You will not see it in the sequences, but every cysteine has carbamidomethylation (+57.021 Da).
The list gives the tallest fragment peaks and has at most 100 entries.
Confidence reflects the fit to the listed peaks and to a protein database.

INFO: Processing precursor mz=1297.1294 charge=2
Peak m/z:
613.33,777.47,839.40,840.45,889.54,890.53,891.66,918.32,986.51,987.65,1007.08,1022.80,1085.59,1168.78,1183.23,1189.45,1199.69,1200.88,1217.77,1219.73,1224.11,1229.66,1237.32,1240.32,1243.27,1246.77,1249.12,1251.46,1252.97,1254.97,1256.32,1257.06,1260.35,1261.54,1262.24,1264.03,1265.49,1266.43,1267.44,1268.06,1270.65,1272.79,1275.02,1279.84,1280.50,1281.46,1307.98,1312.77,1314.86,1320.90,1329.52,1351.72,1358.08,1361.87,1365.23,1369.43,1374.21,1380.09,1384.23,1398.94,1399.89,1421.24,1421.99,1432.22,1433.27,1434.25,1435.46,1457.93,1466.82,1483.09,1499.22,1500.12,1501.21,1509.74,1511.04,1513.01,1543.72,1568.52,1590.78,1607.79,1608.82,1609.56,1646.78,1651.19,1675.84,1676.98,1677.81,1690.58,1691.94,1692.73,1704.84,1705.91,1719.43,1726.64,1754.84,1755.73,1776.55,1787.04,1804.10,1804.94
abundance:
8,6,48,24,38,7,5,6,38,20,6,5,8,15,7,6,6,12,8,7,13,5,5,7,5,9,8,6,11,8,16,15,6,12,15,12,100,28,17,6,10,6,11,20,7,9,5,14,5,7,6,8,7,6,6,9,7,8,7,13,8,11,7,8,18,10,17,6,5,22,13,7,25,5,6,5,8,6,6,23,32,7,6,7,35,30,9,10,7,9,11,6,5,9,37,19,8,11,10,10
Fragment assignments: 839.40 y_7; 986.51 y_8; 1754.84 b_15; 1675.84 y_14; 1676.98 y_14 isotope; 840.45 y_7 isotope; 1607.79 b_14; 987.65 y_8 isotope; 1755.73 b_15 isotope; 1168.78 y_20++; 1312.77 y_11; 1261.54 y_21++; 1281.46 b_11; 1085.59 y_9; 613.33 y_5; 918.32 b_8; 1590.78 b_14-NH3
Top hit: AWM(ox)AAQDQPHENLVFPEEVLPR
P(correct): 90%
Modifications: oxidation on M3
Molecular formula: C116H173N31O35S
Calculated mass: 2592.2431 Da
Mass error: +0.4 ppm
Bond coverage: 8 of 21
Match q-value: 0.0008

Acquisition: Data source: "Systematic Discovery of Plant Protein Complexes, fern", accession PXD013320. Sample organism: Ceratopteris richardii. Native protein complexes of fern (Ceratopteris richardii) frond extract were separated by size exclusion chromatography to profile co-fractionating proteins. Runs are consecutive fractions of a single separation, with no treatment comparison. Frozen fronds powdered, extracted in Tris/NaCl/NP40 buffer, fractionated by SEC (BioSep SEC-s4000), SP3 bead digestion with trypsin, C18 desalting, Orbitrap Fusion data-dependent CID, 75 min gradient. The sample: run type: fraction series; material: frond extract; extract: native extract, size exclusion chromatography. The digestion used trypsin. The instrument in this experiment was Orbitrap Fusion. The fragment scans are low resolution (about ±0.5 m/z).